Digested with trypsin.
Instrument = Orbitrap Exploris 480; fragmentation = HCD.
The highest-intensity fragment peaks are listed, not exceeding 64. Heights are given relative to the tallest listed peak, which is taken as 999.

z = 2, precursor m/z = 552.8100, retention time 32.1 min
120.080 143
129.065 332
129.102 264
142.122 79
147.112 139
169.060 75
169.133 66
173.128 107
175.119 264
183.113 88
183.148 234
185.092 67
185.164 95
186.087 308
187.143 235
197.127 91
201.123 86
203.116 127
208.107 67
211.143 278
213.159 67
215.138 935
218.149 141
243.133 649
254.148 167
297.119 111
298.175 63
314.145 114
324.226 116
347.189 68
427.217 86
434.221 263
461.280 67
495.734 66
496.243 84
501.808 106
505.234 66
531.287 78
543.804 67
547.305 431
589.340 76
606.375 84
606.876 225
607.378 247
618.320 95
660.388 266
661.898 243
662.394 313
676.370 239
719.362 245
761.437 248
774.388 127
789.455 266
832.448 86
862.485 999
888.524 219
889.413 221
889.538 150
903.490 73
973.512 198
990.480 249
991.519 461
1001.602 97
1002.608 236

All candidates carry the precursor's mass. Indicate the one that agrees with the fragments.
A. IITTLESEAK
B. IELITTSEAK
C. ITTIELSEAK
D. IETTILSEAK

D, that is, IETTILSEAK.

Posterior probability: 99%
Interpreted peaks: 129.10: y1-H2O, 147.11: y1, 201.12: y2-NH3, 215.14: a2, 218.15: y2, 243.13: b2, 347.19: y3, 427.22: b4-H2O, 434.22: y4, 543.80: prec-H2O 2+, 547.31: y5, 660.39: y6, 761.44: y7, 862.49: y8, 973.51: y9-H2O, 991.52: y9